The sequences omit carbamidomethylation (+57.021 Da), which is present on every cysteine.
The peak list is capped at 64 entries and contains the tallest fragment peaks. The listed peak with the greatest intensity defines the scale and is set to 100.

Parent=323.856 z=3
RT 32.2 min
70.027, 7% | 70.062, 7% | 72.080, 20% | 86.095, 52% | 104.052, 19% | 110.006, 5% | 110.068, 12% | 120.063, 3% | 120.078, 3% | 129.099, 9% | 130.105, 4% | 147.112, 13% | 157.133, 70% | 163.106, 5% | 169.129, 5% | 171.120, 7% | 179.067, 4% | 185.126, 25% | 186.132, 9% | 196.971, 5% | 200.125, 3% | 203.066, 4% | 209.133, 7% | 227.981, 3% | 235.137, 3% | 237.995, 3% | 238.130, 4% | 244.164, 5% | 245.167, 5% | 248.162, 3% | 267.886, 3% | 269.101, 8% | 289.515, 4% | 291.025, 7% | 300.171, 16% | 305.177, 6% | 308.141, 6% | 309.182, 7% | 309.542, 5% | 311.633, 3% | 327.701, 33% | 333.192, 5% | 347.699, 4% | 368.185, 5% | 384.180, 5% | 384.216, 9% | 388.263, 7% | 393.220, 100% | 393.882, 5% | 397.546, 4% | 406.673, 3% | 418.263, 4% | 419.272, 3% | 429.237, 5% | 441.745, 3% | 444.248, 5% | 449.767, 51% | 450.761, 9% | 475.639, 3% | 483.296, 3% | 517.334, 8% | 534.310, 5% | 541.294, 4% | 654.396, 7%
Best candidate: ALMHVIGTK
Confidence: 99%
Chemical formula: C43H76N12O11S; Explained intensity: 63%; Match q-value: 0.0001; Protein: Core domain-containing protein (L484_018365, W9QGG6); Location: 86-94; Precursor neutral mass: 968.546 Da
What each peak is: 72.080 immonium V | 86.095 immonium L/I | 104.052 immonium M | 147.112 y1 | 157.133 a2 | 185.126 b2 | 248.162 y2 | 305.177 y3 | 327.701 y6²⁺ | 333.192 b6²⁺ | 384.216 y7-H2O²⁺ | 393.220 y7²⁺ | 418.263 y4 | 449.767 y8²⁺ | 517.334 y5 | 654.396 y6

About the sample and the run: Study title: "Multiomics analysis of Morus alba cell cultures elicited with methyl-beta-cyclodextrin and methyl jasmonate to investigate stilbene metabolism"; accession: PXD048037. The sample is from Morus alba. Sample conditions: material: suspension culture cells; extract: total protein, phenol extraction, tryptic digest. Protease for the digest: trypsin. The instrument in this experiment was 6550 iFunnel Q-TOF LC/MS; ions were fragmented by CID.